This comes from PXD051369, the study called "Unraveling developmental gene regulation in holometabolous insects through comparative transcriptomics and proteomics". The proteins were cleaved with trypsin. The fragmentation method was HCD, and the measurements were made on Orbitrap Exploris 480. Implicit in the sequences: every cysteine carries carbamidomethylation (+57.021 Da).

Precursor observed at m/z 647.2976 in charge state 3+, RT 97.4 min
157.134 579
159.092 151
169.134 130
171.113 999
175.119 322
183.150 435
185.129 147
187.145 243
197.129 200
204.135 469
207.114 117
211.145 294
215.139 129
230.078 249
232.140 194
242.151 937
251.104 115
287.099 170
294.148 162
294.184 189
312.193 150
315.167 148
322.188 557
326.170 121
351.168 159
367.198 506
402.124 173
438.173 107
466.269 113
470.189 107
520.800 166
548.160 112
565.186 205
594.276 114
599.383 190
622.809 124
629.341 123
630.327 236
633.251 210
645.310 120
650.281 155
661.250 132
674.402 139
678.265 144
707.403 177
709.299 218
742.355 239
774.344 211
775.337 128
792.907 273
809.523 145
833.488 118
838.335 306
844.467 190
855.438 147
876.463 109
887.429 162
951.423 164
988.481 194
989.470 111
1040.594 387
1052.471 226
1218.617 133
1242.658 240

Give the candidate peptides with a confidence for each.
* YDDNGIPLTLEDNWM[Oxidation]K: 99%

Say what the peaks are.
| m/z | ion |
|---|---|
| 159.092 | immonium W |
| 251.104 | a2 |
| 294.148 | y2 |
| 548.160 | b5-NH3 |
| 565.186 | b5 |
| 594.276 | y4 |
| 622.809 | y10-H2O++ |
| 650.281 | a6 |
| 661.250 | b6-NH3 |
| 678.265 | b6 |
| 709.299 | y5 |
| 774.344 | y6-CH4SO |
| 775.337 | b7 |
| 838.335 | y6 |
| 887.429 | y7-CH4SO |
| 951.423 | y7 |
| 989.470 | b9 |
| 1052.471 | y8 |

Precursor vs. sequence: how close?
The deviation from the calculated m/z of 647.2963 is +2.1 ppm.

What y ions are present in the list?
y2, y4, y5, y6, y7 and y8.

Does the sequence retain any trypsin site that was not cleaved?
There are none.

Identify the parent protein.
Sex-specific storage-protein 2 (SP2, P20613), residues 533 to 548 (shared; other genes: 1).